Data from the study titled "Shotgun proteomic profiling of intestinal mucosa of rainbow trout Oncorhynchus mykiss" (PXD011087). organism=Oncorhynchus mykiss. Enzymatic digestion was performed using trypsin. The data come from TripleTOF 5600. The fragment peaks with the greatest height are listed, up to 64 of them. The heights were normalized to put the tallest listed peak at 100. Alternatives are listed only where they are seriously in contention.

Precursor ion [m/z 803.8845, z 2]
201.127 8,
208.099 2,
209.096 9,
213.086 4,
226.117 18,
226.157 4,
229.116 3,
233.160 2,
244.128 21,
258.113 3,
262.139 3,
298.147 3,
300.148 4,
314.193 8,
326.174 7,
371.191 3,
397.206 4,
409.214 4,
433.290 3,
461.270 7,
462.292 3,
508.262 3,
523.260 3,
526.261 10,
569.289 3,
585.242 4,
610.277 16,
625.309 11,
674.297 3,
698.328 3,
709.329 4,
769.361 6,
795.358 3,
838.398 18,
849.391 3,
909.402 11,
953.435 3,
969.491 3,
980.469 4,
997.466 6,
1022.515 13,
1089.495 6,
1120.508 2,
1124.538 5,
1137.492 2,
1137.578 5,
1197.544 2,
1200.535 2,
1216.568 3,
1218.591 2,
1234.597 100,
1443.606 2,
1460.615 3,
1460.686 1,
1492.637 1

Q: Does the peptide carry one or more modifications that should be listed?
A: Reportable modification: yes; acetylation on the N-terminus.

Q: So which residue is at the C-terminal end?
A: Lysine, K.

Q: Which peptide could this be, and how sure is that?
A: (ac)-SDKPDLAEVSNFDK, probability 99%

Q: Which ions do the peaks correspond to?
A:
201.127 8 unassigned,
208.099 2 unassigned,
209.096 9 unassigned,
213.086 4 int(PD),
226.117 18 unassigned,
226.157 4 int(KP),
229.116 3 int(DL),
233.160 2 unassigned,
244.128 21 y2-H2O,
258.113 3 unassigned,
262.139 3 y2,
298.147 3 unassigned,
300.148 4 unassigned,
314.193 8 unassigned,
326.174 7 unassigned,
371.191 3 unassigned,
397.206 4 int(PDLA),
409.214 4 y3,
433.290 3 unassigned,
461.270 7 unassigned,
462.292 3 unassigned,
508.262 3 unassigned,
523.260 3 y4,
526.261 10 unassigned,
569.289 3 unassigned,
585.242 4 b5,
610.277 16 y5,
625.309 11 unassigned,
674.297 3 unassigned,
698.328 3 b6,
709.329 4 unassigned,
769.361 6 b7,
795.358 3 parent-NH3++,
838.398 18 y7,
849.391 3 unassigned,
909.402 11 unassigned,
953.435 3 unassigned,
969.491 3 a9,
980.469 4 b9-NH3,
997.466 6 b9,
1022.515 13 y9,
1089.495 6 unassigned,
1120.508 2 y10-NH3,
1124.538 5 unassigned,
1137.492 2 unassigned,
1137.578 5 unassigned,
1197.544 2 unassigned,
1200.535 2 unassigned,
1216.568 3 y11-H2O,
1218.591 2 unassigned,
1234.597 100 y11,
1443.606 2 b13-NH3,
1460.615 3 unassigned,
1460.686 1 y13-NH3,
1492.637 1 unassigned

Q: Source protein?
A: Thymosin beta-12 (P26352), residues 2 to 15; number of other genes with the same peptide: 2.